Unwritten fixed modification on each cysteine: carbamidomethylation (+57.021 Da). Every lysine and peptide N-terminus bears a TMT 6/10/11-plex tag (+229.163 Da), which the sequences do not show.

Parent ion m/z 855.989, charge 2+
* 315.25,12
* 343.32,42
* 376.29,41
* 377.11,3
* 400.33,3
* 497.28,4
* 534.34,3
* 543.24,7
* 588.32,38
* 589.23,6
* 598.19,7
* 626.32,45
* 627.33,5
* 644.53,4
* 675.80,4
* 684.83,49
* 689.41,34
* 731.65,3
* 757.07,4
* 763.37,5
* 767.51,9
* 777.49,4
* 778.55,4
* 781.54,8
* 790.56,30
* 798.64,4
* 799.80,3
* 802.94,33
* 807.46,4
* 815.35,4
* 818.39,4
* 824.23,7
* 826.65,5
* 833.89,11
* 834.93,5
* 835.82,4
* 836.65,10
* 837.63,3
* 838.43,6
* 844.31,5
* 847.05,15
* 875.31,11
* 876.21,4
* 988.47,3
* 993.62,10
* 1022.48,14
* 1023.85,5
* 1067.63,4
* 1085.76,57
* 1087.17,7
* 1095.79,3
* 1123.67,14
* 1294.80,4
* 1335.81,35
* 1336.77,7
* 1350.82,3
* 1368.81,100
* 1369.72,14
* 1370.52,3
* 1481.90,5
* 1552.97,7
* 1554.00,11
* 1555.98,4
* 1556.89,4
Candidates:
1. LPGEPLGETPDK (prob. 99%)
PTMs: only the fixed ones
Molecular formula: C71[13C]8H129N15[15N]2O24
Share of listed intensity explained: 69%
Taxon: Paratrimastix pyriformis
Measured neutral mass: 1709.963 Da
Ion assignments: a1 315.25 | b1 343.32 | y1 376.29 | y1 isotope 377.11 | b3 497.28 | y3 588.32 | y3 isotope 589.23 | b4 626.32 | b4 isotope 627.33 | y11^2+ 684.83 | y4 689.41 | b6 836.65 | b6 isotope 837.63 | parent-H2O^2+ 847.05 | y6 875.31 | y6 isotope 876.21 | y7 988.47 | b8 1022.48 | y8-H2O 1067.63 | y8 1085.76 | b9 1123.67 | b11 1335.81 | b11 isotope 1336.77 | y11-H2O 1350.82 | y11 1368.81 | y11 isotope 1369.72

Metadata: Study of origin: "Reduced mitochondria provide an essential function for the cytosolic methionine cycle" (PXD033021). The sample derives from Paratrimastix pyriformis. Protein cleavage by trypsin. How were the spectra acquired? On Orbitrap Fusion, using CID. Fragment tolerance: 0.5 m/z.